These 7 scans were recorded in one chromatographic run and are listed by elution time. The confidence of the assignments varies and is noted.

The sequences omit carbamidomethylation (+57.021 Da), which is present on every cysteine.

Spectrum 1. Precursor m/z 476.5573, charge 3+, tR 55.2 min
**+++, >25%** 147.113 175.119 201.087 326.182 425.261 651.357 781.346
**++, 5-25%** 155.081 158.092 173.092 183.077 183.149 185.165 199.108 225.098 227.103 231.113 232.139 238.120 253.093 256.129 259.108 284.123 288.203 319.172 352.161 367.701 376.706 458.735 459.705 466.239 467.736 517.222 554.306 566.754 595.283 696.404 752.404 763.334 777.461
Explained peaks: y1 = 175.119; y7 = 781.346; y3 = 319.172; y4 = 466.239; a2 = 155.081; b2 = 183.077; y8^2 = 459.705; y5 = 595.283; y9^2 = 517.222; y10^2 = 566.754; y1-NH3 = 158.092; y2 = 232.139; y7-H2O = 763.334; int VDH = 352.161
Assignment: [Glu->pyro-Glu]-EALVDHGEEFSGR
Conf.: 0.70
Could also be: another sequence or form 0.30
Observed mass: 1426.650 Da

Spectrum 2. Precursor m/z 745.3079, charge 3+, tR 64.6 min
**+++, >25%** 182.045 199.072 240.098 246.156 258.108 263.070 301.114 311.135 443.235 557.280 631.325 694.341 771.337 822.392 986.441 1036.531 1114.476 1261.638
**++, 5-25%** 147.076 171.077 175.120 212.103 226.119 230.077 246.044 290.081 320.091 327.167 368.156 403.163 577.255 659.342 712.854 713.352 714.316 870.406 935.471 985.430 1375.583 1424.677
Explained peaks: b2-H2O = 240.098; y2 = 246.156; y7 = 771.337; b3-H2O = 311.135; b2 = 258.108; y10 = 1114.476; int AGGD = 301.114; y9+i = 986.441; y8 = 870.406; y5 = 577.255; y9 = 985.430; y1 = 175.120; b4-H2O = 368.156; y12 = 1375.583; int GGD = 230.077; y6 = 714.316
Assignment: EQAGGDATENFEDVGHS[Formyl]TDAR
Conf.: 0.55
Could also be: EQAGGDATENFEDVGHST[Formyl]DAR 0.30
Observed mass: 2232.902 Da

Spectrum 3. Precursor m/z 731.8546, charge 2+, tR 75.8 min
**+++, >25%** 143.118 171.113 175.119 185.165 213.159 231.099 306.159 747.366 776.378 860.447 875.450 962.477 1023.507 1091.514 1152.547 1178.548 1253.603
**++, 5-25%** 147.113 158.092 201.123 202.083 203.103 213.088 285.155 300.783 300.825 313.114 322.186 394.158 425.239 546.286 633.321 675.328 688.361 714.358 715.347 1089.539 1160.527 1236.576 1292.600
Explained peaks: y8 = 962.477; y6 = 776.378; a2 = 143.118; y7 = 875.450; y1 = 175.119; b2 = 171.113; y10 = 1178.548; y9 = 1091.514; int TE = 231.099; y5 = 675.328; y4 = 546.286; int NS = 202.083; b3 = 285.155; int VT = 201.123; int TE-CO = 203.103; y11 = 1292.600; y1-NH3 = 158.092; y10-H2O = 1160.527; int TE-H2O = 213.088
Assignment: GLNSESVTEET[Formyl]LR
Conf.: 0.85
Could also be: another sequence or form 0.15
Chemical formula: C59H99N17O26 | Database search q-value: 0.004 | Species: Rattus norvegicus | Observed mass: 1461.695 Da | Stretches of unproven order: G1-L2, E10-L12

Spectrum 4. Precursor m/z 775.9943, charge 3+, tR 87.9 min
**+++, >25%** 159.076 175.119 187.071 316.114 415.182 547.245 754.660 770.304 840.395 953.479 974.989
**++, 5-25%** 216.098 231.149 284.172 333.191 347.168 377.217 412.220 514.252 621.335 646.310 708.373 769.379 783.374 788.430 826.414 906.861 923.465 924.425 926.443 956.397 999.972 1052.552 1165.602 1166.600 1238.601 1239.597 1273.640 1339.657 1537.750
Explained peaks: precursor-CH4SO^3 = 754.660; b3 = 316.114; b2 = 187.071; y1 = 175.119; b4 = 415.182; a2 = 159.076; y14^2 = 770.304; y5 = 621.335; y6 = 708.373; int GGT = 216.098; y16^2 = 906.861; y17^2 = 956.397; y8 = 923.465; b5 = 514.252
Assignment: DAEVVLCGGTESM[Oxidation]SQSPYSVR + a calcium ion in place of two protons (+37.947 Da) (site open)
Conf.: 0.40
Could also be: another sequence or form 0.60
Observed mass: 2324.961 Da

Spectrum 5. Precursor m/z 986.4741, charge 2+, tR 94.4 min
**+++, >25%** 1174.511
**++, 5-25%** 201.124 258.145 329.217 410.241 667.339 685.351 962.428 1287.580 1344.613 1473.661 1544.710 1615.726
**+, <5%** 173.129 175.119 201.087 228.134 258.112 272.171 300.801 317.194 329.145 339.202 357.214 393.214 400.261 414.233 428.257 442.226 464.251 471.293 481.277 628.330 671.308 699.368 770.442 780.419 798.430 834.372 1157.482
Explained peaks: y11 = 1174.511; y13 = 1344.613; b3 = 258.145; y9 = 962.428; y15 = 1544.710; y14 = 1473.661; y16 = 1615.726; b8 = 685.351; a4 = 329.217; b8-H2O = 667.339; b2 = 201.124; y12 = 1287.580; b5-H2O = 410.241; b6-H2O = 481.277; a2 = 173.129; b5 = 428.257; b4 = 357.214; y8 = 834.372; b9-H2O = 780.419; b9 = 798.430; y3 = 317.194; int AAEG = 329.145; y7 = 671.308; y1 = 175.119; int AE = 201.087; a9 = 770.442; b4-H2O = 339.202; b7 = 628.330; int GVA = 228.134; y11-NH3 = 1157.482
Assignment: SLGVAAEGIPDQYAD[Dehydrated]GEAAR
Conf.: 0.70
Could also be: SLGVAAEGIPDQYADGE[Dehydrated]AAR 0.15
Species: Rattus norvegicus | Observed mass: 1970.934 Da

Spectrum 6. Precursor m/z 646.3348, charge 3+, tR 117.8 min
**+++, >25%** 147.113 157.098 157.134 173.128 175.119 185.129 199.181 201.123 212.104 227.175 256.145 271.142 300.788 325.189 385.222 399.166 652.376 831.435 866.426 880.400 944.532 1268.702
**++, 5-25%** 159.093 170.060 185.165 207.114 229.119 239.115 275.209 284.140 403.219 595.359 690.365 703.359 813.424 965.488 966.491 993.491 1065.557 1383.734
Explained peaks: no assignments
Assignment: unknown
Observed mass: 1935.983 Da

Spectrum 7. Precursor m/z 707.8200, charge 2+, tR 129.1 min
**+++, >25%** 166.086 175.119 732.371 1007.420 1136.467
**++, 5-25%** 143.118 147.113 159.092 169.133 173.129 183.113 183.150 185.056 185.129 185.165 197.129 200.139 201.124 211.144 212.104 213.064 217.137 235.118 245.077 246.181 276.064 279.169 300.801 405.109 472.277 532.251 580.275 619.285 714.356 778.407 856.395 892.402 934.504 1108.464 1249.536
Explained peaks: b10 = 1136.467; y1 = 166.086; b9 = 1007.420; b7 = 732.371; b7-H2O = 714.356; b6 = 619.285; int DE = 245.077; int PV-CO = 169.133; b5 = 532.251; y2 = 279.169; int SI = 201.124; int SI-CO = 173.129; b8 = 892.402; int CD = 276.064; int SI-H2O = 183.113; int PV = 197.129; int CDE = 405.109; b11 = 1249.536
Assignment: [Glu->pyro-Glu]-ESPVHSICDELF
Conf.: 0.65
Could also be: another sequence or form 0.35
Observed mass: 1413.625 Da

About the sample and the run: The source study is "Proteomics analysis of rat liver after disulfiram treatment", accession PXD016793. The biological source of the sample is Rattus norvegicus. Recorded for this sample: strain: Sprague-Dawley; material: liver; treatment: none (standard diet alone); dose: 0 mg/kg body weight; medium: standard diet; time: 12 weeks. Proteolytic enzyme: trypsin. Peptides were fragmented with HCD and the spectra were recorded on Q Exactive.